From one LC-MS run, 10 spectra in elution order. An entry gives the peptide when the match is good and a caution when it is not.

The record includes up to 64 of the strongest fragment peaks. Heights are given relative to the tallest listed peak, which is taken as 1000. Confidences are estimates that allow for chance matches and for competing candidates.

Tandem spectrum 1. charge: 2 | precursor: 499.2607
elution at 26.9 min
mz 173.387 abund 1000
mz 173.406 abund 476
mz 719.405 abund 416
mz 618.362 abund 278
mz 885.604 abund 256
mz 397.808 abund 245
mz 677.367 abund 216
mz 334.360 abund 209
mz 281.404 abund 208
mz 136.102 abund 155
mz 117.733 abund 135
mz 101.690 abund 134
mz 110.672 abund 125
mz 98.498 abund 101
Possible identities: {"MFTSLATAR": 0.90}
Peak assignments:
618.362: y6
719.405: y7

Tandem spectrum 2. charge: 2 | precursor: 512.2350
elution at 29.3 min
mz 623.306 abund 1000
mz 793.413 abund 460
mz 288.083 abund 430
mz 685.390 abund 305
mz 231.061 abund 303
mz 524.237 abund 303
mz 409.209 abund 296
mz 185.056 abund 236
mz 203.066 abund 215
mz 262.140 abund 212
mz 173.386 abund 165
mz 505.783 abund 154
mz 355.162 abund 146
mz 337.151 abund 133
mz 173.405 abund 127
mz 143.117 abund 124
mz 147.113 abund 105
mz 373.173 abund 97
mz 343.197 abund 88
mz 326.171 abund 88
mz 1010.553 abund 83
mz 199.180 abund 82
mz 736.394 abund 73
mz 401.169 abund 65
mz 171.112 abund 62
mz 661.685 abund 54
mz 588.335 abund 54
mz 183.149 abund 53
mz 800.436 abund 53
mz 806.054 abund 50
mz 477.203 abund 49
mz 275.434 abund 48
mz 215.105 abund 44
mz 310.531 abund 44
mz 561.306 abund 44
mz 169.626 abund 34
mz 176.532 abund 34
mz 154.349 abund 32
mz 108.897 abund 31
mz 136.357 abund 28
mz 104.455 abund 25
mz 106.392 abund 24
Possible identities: {"DDGIVDFDK": 0.99}
Peak assignments:
147.113: y1
262.140: y2
409.209: y3
524.237: y4
623.306: y5
736.394: y6
793.413: y7
231.061: b2
288.083: b3
401.169: b4
203.066: a2
373.173: a4
143.117: int GI-28
171.112: int GI
215.105: int VD
477.203: int VDFD

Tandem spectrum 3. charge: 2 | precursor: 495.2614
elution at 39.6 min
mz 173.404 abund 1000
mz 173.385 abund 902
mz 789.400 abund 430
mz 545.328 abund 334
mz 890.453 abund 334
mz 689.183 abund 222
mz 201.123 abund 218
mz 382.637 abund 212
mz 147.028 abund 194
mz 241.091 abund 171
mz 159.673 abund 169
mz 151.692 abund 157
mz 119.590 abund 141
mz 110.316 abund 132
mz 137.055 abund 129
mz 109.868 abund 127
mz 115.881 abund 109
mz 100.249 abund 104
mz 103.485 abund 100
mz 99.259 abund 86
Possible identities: {"VTDEPTVTK": 0.90}
Peak assignments:
545.328: y5
789.400: y7
890.453: y8
201.123: b2

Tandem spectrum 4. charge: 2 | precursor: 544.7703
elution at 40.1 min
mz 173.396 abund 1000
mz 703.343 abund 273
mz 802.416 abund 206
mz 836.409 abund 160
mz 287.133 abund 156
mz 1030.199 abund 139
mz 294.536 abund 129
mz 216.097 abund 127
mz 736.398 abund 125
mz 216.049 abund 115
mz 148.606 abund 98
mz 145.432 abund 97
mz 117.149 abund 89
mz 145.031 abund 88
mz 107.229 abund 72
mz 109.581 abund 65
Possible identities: {"TNAVDGAADVR": 0.90}
Peak assignments:
703.343: y7
802.416: y8
216.097: b2
287.133: b3

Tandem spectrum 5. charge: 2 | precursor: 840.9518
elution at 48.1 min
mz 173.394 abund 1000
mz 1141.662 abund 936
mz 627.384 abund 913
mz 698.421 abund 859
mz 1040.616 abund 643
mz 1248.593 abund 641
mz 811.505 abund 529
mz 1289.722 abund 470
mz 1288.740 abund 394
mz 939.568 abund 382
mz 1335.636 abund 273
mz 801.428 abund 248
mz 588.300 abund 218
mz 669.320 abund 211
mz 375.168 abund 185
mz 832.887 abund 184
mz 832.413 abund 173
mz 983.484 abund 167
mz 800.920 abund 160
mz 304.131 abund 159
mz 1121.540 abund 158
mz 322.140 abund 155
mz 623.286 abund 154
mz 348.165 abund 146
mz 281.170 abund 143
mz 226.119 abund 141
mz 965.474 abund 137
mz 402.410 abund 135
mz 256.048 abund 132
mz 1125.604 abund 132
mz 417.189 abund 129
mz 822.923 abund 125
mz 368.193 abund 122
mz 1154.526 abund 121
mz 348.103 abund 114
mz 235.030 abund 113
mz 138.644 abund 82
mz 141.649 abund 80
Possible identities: {"YGTAFTTQLAPAQALK": 0.99}
Peak assignments:
627.384: y6
698.421: y7
811.505: y8
939.568: y9
1040.616: y10
1141.662: y11
1288.740: y12
322.140: b3
983.484: b9
304.131: b3-18
375.168: b4-18
623.286: b6-18
965.474: b9-18
368.193: int APAQ

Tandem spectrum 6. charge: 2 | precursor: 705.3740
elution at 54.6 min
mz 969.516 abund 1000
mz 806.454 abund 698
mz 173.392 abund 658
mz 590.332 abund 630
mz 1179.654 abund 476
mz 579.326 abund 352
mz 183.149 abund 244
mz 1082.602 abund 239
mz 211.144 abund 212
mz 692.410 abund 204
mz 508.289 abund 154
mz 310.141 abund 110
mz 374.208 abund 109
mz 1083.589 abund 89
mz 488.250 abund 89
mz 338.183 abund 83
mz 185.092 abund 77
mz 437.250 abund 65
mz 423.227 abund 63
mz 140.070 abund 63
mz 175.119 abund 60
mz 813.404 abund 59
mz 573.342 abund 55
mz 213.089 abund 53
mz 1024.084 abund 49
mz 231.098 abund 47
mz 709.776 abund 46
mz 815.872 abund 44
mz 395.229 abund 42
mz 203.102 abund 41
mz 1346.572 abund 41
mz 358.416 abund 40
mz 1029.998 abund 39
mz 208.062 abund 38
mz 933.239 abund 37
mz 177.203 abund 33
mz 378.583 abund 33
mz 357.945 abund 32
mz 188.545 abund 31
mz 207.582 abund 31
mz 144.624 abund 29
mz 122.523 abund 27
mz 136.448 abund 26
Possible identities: {"ETPLYNLAAVYR": 0.99}
Peak assignments:
175.119: y1
338.183: y2
437.250: y3
508.289: y4
579.326: y5
692.410: y6
806.454: y7
969.516: y8
1082.602: y9
1179.654: y10
590.332: y10^2
231.098: b2
213.089: b2-18
310.141: b3-18
423.227: b4-18
203.102: a2
183.149: int PL-28
211.144: int PL
374.208: int PLY
488.250: int PLYN

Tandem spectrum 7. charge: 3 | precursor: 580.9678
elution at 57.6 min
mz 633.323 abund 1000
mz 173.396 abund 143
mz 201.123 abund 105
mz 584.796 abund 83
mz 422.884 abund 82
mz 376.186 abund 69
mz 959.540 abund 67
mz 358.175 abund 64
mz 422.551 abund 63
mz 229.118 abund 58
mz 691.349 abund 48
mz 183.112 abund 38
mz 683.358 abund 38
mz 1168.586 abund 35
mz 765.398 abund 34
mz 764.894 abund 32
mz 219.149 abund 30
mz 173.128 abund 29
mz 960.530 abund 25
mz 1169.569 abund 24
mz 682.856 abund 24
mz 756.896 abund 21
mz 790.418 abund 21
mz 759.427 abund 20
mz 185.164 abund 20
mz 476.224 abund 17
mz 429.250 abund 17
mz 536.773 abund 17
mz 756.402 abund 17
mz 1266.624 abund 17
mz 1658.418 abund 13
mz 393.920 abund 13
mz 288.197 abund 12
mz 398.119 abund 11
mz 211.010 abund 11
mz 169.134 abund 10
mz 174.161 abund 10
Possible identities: no peptide assigned

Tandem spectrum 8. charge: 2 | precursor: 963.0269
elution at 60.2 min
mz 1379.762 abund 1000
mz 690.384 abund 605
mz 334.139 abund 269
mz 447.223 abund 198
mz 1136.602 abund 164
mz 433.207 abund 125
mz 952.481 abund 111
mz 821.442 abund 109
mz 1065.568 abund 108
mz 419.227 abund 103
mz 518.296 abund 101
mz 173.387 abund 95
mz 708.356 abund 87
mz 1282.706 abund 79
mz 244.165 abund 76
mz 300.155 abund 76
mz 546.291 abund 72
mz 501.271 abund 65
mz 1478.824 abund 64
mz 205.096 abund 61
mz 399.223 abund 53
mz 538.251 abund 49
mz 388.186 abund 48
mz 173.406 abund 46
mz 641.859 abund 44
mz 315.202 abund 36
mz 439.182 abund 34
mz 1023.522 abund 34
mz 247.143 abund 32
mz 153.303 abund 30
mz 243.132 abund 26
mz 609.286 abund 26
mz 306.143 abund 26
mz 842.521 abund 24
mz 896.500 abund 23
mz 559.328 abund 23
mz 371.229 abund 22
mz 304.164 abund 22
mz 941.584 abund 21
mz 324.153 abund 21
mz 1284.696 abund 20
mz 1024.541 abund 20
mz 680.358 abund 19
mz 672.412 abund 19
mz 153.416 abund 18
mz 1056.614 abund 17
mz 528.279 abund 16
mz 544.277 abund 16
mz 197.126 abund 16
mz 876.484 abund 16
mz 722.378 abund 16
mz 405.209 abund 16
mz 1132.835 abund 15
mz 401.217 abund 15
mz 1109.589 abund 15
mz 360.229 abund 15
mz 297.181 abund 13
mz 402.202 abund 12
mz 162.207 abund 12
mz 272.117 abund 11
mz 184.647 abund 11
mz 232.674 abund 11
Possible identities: {"FGEIVPPEDVAVIMIAPK": 0.99}
Peak assignments:
244.165: y2
315.202: y3
559.328: y5
672.412: y6
842.521: y8
941.584: y9
1056.614: y10
1282.706: y12
641.859: y12^2
1379.762: y13
690.384: y13^2
1478.824: y14
205.096: b2
334.139: b3
447.223: b4
546.291: b5
528.279: b5-18
722.378: b7-18
306.143: a3
419.227: a4
518.296: a5
197.126: int VP
243.132: int EI
300.155: int GEI
324.153: int PPE
399.223: int GEIV
439.182: int PPED
538.251: int PPEDV
609.286: int PPEDVA

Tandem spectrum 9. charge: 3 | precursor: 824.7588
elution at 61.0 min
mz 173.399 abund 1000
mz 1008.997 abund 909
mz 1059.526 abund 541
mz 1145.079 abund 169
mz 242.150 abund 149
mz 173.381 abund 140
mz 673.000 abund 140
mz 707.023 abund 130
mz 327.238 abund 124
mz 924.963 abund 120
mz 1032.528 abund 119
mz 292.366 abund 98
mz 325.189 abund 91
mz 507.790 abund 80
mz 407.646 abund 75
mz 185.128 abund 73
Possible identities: {"LAGITPAGVIC[+57.0215]EVVTEDKQNMAR": 0.60}
Peak assignments:
924.963: y16^2
1008.997: y18^2
1059.526: y19^2
185.128: b2
242.150: b3
325.189: int PAGV

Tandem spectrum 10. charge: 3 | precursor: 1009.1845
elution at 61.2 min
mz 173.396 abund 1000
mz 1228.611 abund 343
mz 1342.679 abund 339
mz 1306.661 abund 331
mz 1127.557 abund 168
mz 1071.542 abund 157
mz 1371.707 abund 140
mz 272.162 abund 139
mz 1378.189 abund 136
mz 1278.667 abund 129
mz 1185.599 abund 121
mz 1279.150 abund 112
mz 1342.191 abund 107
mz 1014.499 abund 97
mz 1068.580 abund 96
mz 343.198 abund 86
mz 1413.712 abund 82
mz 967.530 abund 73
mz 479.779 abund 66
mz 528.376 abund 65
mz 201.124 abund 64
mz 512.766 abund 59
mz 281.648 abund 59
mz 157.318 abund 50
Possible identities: {"SLAAAGVSDLLVDTGFHPDDLVNLEELSK": 0.90}
Peak assignments:
1371.707: y12
1014.499: y18^2
1228.611: y22^2
1306.661: y24^2
1342.191: y25^2
201.124: b2
272.162: b3
343.198: b4

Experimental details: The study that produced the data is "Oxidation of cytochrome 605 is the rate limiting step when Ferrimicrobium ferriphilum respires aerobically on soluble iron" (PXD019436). This one is from Ferrimicrobium acidiphilum DSM 19497. Recorded for this sample: run type: fraction series; strain: DSM 19497; material: cells; fraction: basic reverse phase fraction 12. Protease for the digest: trypsin. Run on Orbitrap Fusion, fragmented with HCD.